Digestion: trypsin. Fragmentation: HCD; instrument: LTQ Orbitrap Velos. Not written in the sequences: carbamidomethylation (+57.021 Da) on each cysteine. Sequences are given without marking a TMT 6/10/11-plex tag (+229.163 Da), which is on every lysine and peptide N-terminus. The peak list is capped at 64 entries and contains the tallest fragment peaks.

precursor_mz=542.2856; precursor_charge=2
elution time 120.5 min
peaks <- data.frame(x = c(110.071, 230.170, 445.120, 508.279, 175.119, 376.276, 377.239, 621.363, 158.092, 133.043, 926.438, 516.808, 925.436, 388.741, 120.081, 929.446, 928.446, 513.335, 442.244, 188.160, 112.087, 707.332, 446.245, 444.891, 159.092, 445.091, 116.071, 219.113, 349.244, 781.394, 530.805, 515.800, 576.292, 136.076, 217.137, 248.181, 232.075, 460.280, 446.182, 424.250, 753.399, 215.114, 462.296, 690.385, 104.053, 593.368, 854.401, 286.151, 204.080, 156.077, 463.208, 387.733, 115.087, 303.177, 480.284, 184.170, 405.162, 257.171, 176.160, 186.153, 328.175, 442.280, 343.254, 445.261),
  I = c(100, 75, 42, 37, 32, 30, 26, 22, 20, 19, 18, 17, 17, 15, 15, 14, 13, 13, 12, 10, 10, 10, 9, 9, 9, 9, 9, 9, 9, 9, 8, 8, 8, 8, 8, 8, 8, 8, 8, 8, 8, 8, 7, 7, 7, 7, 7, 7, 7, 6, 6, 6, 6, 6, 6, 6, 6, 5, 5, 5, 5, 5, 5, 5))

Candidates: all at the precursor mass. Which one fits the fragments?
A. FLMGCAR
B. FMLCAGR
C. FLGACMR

Answer: B

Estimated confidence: confident
Explained peaks: {"y1": 175.119, "y3": 303.177, "y4": 463.208, "y5": 576.292, "y6": 707.332, "b1": 377.239, "b2": 508.279, "b3": 621.363, "b4": 781.394, "y1-NH3": 158.092, "y2-NH3": 215.114, "y3-NH3": 286.151, "y4-NH3": 446.182, "a1": 349.244, "a2": 480.284, "a3": 593.368, "a4": 753.399, "internal MLC": 405.162, "imm M": 104.053, "imm R-NH3": 112.087, "imm F": 120.081, "imm C(cam)": 133.043, "tag ion": 230.170}